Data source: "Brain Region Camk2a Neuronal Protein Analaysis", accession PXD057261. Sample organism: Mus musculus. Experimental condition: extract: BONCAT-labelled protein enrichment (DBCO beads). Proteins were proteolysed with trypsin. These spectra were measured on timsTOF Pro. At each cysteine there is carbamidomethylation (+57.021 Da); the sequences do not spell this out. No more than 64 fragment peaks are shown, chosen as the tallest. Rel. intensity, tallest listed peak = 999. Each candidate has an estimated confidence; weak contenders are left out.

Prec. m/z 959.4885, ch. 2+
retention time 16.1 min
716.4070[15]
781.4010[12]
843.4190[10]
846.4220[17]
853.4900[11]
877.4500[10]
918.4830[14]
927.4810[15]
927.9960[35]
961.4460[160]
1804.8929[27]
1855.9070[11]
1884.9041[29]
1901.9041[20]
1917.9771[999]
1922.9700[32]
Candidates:
1) LNEIGLNVSM[+15.9949]DGQLKDR: fairly high
Modifications: oxidation on M10; Chemical formula: C79H136N24O29S; Error: -0.1 ppm; Share of listed intensity explained: 86%; Cleavages seen: 4 of 16
Annotation: 716.4070 y6 | 781.4010 y14^2 | 853.4900 b8 | 961.4460 y8-NH3 | 1804.8929 y16 | 1917.9771 p